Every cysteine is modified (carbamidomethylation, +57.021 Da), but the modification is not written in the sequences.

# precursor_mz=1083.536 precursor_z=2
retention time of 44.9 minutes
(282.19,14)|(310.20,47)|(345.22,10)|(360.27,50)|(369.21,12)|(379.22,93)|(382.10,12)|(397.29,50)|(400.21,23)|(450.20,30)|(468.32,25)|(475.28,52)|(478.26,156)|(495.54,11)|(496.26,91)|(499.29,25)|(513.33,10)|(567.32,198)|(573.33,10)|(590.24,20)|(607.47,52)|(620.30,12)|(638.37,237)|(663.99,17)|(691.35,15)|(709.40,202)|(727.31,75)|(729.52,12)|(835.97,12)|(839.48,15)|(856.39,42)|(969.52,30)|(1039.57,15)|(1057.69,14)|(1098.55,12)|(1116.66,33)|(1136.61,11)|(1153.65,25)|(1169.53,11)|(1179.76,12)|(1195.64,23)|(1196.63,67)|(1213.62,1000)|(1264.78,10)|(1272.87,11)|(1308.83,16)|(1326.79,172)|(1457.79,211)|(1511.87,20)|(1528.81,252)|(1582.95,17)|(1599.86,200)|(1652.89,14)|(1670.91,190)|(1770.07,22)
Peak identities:
- y3, 360.27
- y4, 475.28
- y5, 590.24
- y6, 727.31
- y7, 856.39
- y8, 969.52
- y9, 1116.66
- y10, 1213.62
- y10 2+, 607.47
- y11, 1326.79
- y12, 1457.79
- y13, 1528.81
- y14, 1599.86
- y15, 1670.91
- y16, 1770.07
- b3, 310.20
- b4, 397.29
- b5, 496.26
- b6, 567.32
- b7, 638.37
- b8, 709.40
- y10-H2O, 1195.64
- y10-NH3, 1196.63
- y13-NH3, 1511.87
- y15-H2O, 1652.89
- b4-H2O, 379.22
- b5-H2O, 478.26
- a3, 282.19
- a5, 468.32
Candidate peptides:
1. [Gln->pyro-Glu]-QVVSVAAAMIPFLEHDDANR (almost certain)
Modifications: cyclisation to pyroglutamate on the N-terminus; Bonds covered: 15 of 19; Residues whose order the peaks leave open: Q1-V3, A18-R20

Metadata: Proteins were subjected to digestion with trypsin. These spectra were measured on Orbitrap Fusion Lumos. The fragment scans are low resolution (about ±0.5 m/z).